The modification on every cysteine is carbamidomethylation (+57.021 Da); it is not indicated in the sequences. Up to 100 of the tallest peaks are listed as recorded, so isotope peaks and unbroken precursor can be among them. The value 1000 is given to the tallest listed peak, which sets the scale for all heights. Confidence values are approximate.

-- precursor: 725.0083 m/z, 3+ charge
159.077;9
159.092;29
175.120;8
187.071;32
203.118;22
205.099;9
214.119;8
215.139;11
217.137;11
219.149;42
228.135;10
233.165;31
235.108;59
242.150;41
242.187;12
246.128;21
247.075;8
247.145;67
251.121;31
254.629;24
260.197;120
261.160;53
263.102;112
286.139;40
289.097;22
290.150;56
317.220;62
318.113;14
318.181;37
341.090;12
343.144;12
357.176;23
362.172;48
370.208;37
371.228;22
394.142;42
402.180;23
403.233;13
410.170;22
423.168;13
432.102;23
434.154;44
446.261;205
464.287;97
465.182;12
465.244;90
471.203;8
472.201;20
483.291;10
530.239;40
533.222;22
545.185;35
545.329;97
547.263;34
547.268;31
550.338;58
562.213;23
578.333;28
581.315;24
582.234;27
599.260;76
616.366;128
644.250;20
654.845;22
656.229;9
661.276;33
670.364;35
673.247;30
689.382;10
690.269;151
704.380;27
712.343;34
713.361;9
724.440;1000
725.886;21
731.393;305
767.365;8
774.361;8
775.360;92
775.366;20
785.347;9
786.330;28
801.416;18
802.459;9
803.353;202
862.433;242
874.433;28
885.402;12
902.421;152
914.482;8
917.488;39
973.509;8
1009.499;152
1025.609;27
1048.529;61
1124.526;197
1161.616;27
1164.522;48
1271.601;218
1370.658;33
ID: LQQCCIVFDFMDAVGELK
Confidence: 99%
Not ruled out: none
Calculated monoisotopic mass: 2172.0054 Da
Precursor mass error: -1.1 ppm
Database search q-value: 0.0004
Protein: Serine/threonine protein phosphatase 2A regulatory subunit (NEMVEDRAFT_v1g159439, A7RJB0)
Location: 79-96
Taxon: Nematostella vectensis
Neutral mass: 2172.003 Da
Order not fixed by the main ion series: L1-Q2, G15-E16, L17-K18
What each peak is: y2 (260.20), y4 (446.26), y5 (545.33), y6 (616.37), y7 (731.39), y8 (862.43), y9 (1009.50), y10 (1124.53), y11 (1271.60), y12 (1370.66), b2 (242.15), b3 (370.21), b4 (530.24), b5 (690.27), b6 (803.35), b7 (902.42), b9 (1164.52), y2-18 (242.19), y3-18 (371.23), b5-17 (673.25), b6-18 (785.35), b6-17 (786.33), b7-17 (885.40), a6 (775.36), DA-28 internal (159.08), DA internal (187.07), VF-28 internal (219.15), AVG internal (228.14), FD-28 internal (235.11), MD internal (247.08), VF internal (247.15), FD internal (263.10), DAV internal (286.14), QC internal (289.10), MDA internal (318.11), AVGE internal (357.18), VFD internal (362.17), DFM internal (394.14), FDF internal (410.17), CCI internal (434.15), FMDA internal (465.18), CCIV internal (533.22), QCCI internal (562.21)

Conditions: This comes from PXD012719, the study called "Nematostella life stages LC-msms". The sample is from Nematostella vectensis. For digestion, trypsin was used. Data acquired on Q Exactive. Charge deconvolution was applied to those fragments whose charge was readable.